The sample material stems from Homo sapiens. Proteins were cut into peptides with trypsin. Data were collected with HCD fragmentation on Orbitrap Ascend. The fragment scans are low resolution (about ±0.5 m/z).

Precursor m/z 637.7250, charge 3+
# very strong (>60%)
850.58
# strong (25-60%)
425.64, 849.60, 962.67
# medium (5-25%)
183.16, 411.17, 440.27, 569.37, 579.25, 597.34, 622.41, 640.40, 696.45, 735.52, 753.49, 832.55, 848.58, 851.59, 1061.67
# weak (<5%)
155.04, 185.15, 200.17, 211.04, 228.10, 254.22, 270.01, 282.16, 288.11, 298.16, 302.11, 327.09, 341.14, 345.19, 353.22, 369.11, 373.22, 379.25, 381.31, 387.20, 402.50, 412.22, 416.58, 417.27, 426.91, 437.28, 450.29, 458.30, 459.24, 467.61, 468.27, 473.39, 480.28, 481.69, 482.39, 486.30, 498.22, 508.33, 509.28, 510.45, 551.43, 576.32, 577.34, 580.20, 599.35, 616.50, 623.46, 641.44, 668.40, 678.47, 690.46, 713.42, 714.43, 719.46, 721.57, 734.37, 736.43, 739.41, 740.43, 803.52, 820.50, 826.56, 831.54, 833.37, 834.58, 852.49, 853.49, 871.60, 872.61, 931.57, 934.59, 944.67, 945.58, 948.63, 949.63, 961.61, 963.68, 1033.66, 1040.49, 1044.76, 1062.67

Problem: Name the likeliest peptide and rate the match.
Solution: K[+8.0142]PFGAILNLVPLAESVVK[+8.0142]
Confidence: confident

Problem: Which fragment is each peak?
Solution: 850.58 [y8+] | 849.60 [b8+] | 962.67 [b9+] | 425.64 [b8++ or y8++] | 640.40 [y6+] | 1061.67 [b10+] | 622.41 [b6+] | 735.52 [b7+] | 753.49 [y7+] | 832.55 [b8-NH3+ or y8-H2O+] | 851.59 [y8+ isotope] | 440.27 [y4+] | 569.37 [y5+] | 509.28 [b5+] | 963.68 [b9+ isotope] | 551.43 [y5-H2O+] | 831.54 [b8-H2O+] | 254.22 [y2+] | 623.46 [b6+ isotope] | 641.44 [y6+ isotope] | 510.45 [b5+ isotope]

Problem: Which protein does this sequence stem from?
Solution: Thymidine kinase, cytosolic (TK1, P04183), residues 131 to 148.

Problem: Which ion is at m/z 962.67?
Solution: The peak at m/z 962.67 comes from b9+, that is, the first 9 residues (KPFGAILNL), charge 1+.

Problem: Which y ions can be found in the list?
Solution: y2, y4, y5, y6, y7 and y8.